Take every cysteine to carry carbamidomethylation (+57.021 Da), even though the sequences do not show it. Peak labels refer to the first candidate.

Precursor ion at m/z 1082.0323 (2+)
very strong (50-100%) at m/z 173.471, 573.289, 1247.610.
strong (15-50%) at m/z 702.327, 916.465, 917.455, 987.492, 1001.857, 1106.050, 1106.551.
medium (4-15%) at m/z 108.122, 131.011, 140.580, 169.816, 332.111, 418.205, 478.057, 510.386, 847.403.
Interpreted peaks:
| m/z | ion |
|---|---|
| 573.289 | y_5 |
| 702.327 | y_6 +E |
| 987.492 | y_9 +ATI |
| 916.465 | b_9 |
| 1247.610 | b_12 +PYA |
Proposed peptide: SVLGNPANYPYATIEPEEAK, fairly high, 90%
Mods: none
Elemental formula: C97H147N23O33
Monoisotopic mass: 2162.0532 Da
Matched intensity: 37%
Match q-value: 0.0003
Taxon: Schizosaccharomyces japonicus

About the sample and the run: Organism: Schizosaccharomyces japonicus. Cells lysed in RIPA buffer; biotinylated proteins captured on streptavidin beads, trypsin-digested, desalted on SOLAµ plates; label-free nanoLC-MS/MS (Easy-nLC 1200, 60-min C18 gradient) on Orbitrap Fusion; MaxQuant search. Sample conditions: material: vegetative cells; genotype: Pab2-TurboID fusion; treatment: bait: Pab2-TurboID proximity labeling; extract: streptavidin enrichment of biotinylated proteins. The protease used was trypsin. Spectra were acquired by HCD fragmentation; the instrument was Orbitrap Fusion.